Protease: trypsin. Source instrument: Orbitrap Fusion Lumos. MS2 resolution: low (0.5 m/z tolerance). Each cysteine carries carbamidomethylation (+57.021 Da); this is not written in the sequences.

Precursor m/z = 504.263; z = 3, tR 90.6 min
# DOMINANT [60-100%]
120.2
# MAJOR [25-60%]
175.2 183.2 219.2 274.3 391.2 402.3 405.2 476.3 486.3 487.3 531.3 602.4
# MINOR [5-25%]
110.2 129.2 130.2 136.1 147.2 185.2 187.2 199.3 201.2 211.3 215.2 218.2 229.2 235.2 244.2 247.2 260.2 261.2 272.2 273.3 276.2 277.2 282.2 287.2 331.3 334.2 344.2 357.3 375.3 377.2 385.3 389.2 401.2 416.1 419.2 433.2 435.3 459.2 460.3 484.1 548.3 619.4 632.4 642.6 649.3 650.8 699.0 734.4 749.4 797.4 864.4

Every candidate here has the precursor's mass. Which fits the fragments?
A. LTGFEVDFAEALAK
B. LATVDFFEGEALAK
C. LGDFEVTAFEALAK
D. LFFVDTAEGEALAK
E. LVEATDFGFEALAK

A

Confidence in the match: 0.99
Peaks accounted for:
  120.2 imm(F)
  147.2 y1
  187.2 a2
  215.2 b2
  218.2 y2
  244.2 a3
  272.2 b3
  331.3 y3
  375.3 y7++
  385.3 y4-NH3
  391.2 a4
  401.2 b4-H2O
  402.3 y4
  419.2 b4
  531.3 y5
  548.3 b5
  602.4 y6
  619.4 a6
  649.3 y12++
  749.4 y7
  864.4 y8